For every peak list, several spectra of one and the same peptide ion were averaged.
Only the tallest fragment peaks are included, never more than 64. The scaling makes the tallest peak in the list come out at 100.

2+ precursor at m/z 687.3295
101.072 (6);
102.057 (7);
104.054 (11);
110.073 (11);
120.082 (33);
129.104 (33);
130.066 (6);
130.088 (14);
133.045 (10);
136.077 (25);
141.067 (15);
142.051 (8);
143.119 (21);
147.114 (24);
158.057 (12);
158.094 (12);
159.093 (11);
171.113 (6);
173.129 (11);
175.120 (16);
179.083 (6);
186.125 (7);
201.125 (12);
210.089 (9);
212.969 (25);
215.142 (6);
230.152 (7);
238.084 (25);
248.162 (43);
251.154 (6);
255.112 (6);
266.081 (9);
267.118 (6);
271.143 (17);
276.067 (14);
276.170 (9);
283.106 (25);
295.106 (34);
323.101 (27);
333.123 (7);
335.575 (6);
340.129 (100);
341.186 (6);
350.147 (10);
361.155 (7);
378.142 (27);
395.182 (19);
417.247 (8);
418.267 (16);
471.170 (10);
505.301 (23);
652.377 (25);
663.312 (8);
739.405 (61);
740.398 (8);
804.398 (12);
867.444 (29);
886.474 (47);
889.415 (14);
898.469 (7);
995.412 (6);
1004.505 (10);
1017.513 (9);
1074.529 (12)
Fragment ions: y1 +K at 147.114, y2 +T at 248.162, y4 +GL at 418.267, y5 +S at 505.301, y6 +F at 652.377, y7 +S at 739.405, y8 +F at 886.474, y9 +M at 1017.513, y10 +G at 1074.529, y1-H2O at 129.104, y1-NH3 at 130.088, y2-H2O at 230.152, b2-NH3 at 283.106, b3-NH3 at 340.129, b4-NH3 at 471.170, b9-H2O at 995.412, a1 at 158.094, internal GL-CO at 143.119, internal GL at 171.113, internal LT at 215.142, imm Q at 101.072, imm M at 104.054, imm F at 120.082, y7 isotope at 740.398
Proposed sequence: [Carbamidomethyl]-QNGMFSFSGLTK - 0.95
Modified residues: carbamidomethylation on the N-terminus | Formula: C60H92N16O19S | Calculated mass: 1372.6445 Da | Matched intensity: 52% | Source protein: Aspartate aminotransferase (aspC, P00509) | Order not shown by the fragments: Q1-N2, G9-L10

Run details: organism=Escherichia coli. Fragmentation technique: HCD.